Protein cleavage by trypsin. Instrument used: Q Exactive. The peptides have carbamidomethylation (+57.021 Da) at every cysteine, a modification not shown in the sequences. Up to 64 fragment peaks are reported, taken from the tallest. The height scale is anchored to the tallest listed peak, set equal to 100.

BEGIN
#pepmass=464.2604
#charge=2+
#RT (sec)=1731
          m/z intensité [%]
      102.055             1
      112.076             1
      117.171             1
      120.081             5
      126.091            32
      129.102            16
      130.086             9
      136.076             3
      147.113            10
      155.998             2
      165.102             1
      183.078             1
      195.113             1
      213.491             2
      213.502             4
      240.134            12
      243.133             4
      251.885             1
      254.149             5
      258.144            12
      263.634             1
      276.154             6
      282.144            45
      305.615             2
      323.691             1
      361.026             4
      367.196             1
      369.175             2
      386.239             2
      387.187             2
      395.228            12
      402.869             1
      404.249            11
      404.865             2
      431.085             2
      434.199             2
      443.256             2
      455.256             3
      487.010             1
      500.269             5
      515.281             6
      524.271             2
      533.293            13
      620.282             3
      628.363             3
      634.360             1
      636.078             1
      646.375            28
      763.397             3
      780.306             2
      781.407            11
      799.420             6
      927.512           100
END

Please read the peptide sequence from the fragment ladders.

The precursor ion at m/z 464.2604 carries charge 2+, so its neutral mass is 926.506 Da.

The y series is read from the C-terminus and starts from water plus a proton (19.018):
y1 147.113: +128.095 = K
y2 276.154: +129.041 = E
y3 404.249: +128.095 = K
y4 533.293: +129.044 = E
y5 646.375: +113.082 = L/I
Last y ion to whole peptide (MH+): 281.14 = an unassigned stretch

From a start of one proton (1.007), the b ions read from the N-terminal end:
b? 282.144: +281.137 = an unassigned stretch
b? 395.228: +113.084 = L/I
b? 524.271: +129.043 = E
b? 781.407: +257.136 = a gap, perhaps A + W, or E + K, or R + T
MH+ minus water minus the last b ion: 128.10 = K

Reading, N- to C-terminus: {281.137}LEKEK (unresolved stretches are given as masses). Mass does not tell L from I, so L stands for either.

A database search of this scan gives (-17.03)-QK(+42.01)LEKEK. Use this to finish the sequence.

(-17.03)-QK(+42.01) accounts for the 281.137 gap (calc. 281.138).
Whole peptide: calculated 926.507 Da, measured 926.506.

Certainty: secure, 99%
Matched peaks:
- 147.113: y1
- 276.154: y2
- 404.249: y3
- 533.293: y4
- 646.375: y5
- 323.691: y5++
- 282.144: b2
- 395.228: b3
- 524.271: b4
- 781.407: b6
- 129.102: y1-H2O
- 130.086: y1-NH3
- 258.144: y2-H2O
- 386.239: y3-H2O
- 515.281: y4-H2O
- 628.363: y5-H2O
- 634.360: b5-H2O
- 763.397: b6-H2O
- 254.149: a2
- 455.256: precursor-H2O++
- 927.512: precursor
- 243.133: internal LE
- 369.175: internal EKE-H2O
- 387.187: internal EKE
- 500.269: internal LEKE
- 102.055: Imm-E
- 126.091: Imm-K(ac)-NH3